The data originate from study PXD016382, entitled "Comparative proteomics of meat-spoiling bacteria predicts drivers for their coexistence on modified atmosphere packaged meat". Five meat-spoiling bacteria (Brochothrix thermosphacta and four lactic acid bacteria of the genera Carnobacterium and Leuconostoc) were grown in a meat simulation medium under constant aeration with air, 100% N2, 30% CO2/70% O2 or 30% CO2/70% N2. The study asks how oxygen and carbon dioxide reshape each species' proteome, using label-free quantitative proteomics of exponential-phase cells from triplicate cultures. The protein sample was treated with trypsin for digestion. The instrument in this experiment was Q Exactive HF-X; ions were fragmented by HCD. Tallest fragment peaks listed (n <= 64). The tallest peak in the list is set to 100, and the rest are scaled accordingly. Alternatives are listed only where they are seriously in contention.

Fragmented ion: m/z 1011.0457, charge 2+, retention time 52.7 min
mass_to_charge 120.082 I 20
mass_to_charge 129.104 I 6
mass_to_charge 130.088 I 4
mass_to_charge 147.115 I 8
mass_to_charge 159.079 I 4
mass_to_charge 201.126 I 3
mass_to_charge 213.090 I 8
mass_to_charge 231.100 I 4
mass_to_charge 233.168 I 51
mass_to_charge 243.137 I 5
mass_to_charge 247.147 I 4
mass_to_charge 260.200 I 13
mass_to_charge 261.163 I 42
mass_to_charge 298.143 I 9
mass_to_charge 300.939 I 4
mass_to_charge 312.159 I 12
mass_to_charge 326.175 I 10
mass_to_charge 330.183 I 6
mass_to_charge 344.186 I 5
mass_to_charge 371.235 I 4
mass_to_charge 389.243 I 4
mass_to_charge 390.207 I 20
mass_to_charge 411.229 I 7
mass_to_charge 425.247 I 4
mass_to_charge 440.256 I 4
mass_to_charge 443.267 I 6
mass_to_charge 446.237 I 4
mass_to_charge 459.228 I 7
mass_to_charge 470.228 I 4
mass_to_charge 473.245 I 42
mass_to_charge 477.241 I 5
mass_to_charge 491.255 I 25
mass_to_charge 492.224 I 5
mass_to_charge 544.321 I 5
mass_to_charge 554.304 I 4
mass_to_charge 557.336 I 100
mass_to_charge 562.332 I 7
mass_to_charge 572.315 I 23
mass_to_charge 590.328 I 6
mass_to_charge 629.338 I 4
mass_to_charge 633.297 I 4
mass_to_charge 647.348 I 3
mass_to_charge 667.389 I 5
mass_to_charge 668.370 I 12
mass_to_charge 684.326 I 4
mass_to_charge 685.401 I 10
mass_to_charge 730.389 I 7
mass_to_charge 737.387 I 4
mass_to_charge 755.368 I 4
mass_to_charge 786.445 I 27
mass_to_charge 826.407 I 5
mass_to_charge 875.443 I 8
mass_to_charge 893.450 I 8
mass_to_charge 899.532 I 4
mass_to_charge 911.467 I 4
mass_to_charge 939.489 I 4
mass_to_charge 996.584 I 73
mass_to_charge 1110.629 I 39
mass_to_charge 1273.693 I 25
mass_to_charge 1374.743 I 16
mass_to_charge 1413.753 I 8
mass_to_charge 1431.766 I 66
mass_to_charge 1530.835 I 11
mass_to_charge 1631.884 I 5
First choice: FIETVGTYNPITQPAEIK
P(correct): 99%
Mods: none; Molecular formula: C93H145N21O29; Share of listed intensity explained: 88%; Neutral mass: 2020.077 Da; Stretches of unproven order: F1-I2, P14-A15
Fragment ions:
- 120.082: immonium F
- 129.104: y1-H2O
- 130.088: y1-NH3
- 147.115: y1
- 159.079: internal-GT
- 201.126: internal-TV
- 213.090: internal-ET-H2O
- 231.100: internal-ET
- 233.168: a2
- 243.137: internal-IE
- 260.200: y2
- 261.163: b2
- 298.143: internal-PAE
- 326.175: internal-IET-H2O
- 344.186: internal-IET
- 371.235: y3-H2O
- 389.243: y3
- 390.207: b3
- 411.229: internal-PAEI
- 440.256: internal-PITQ
- 473.245: b4-H2O
- 491.255: b4
- 557.336: y5
- 562.332: a5
- 572.315: b5-H2O
- 590.328: b5
- 629.338: b6-H2O
- 647.348: b6
- 667.389: y6-H2O
- 668.370: y6-NH3
- 685.401: y6
- 730.389: b7-H2O
- 786.445: y7
- 893.450: b8-H2O
- 899.532: y8
- 911.467: b8
- 996.584: y9
- 1110.629: y10
- 1273.693: y11
- 1374.743: y12
- 1413.753: y13-H2O
- 1431.766: y13
- 1530.835: y14
- 1631.884: y15